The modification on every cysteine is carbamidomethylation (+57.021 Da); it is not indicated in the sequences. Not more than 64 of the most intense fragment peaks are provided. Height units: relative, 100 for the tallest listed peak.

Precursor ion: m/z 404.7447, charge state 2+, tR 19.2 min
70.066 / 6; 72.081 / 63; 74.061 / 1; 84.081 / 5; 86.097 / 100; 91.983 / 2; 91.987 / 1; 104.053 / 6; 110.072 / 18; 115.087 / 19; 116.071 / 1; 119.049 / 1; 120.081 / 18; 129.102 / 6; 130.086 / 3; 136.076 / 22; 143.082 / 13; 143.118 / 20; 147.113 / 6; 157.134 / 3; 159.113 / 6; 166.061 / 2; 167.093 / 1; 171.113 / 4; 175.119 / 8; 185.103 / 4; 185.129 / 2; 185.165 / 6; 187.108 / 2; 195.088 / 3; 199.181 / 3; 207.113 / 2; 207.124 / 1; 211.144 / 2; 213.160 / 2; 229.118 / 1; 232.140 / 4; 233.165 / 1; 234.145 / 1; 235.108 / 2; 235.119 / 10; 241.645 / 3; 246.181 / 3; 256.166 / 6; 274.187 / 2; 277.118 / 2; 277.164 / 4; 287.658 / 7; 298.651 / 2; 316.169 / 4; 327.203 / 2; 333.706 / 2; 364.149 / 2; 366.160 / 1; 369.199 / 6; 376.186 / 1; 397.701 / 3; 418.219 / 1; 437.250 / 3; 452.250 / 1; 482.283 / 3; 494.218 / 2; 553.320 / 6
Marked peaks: 175.12 y1, 232.14 y2, 369.20 y3, 482.28 y4, 241.65 y4++, 553.32 y5, 277.16 y5++, 333.71 y6++, 143.08 b1, 256.17 b2, 327.20 b3, 115.09 a1, 157.13 int(IA-CO), 167.09 int(HG-CO), 185.13 int(IA), 195.09 int(HG), 72.08 immonium V, 86.10 immonium L/I, 110.07 immonium H
Ranked matches: {"(carb)-VIALHGR": 0.90}
Modifications: carbamylation on the N-terminus; Formula: C35H61N13O9; Calculated monoisotopic mass: 807.4715 Da; Share of listed intensity explained: 59%; Bond coverage: 6 of 6; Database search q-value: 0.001

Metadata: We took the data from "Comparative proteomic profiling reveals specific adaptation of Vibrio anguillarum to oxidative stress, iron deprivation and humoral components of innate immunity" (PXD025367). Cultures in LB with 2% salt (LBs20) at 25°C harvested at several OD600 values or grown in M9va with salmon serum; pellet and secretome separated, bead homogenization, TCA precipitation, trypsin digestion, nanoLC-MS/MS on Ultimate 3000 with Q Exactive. Recorded for this sample: organism: Vibrio anguillarum. Proteins were cut into peptides with trypsin. Spectra were acquired by HCD fragmentation; the instrument was Q Exactive.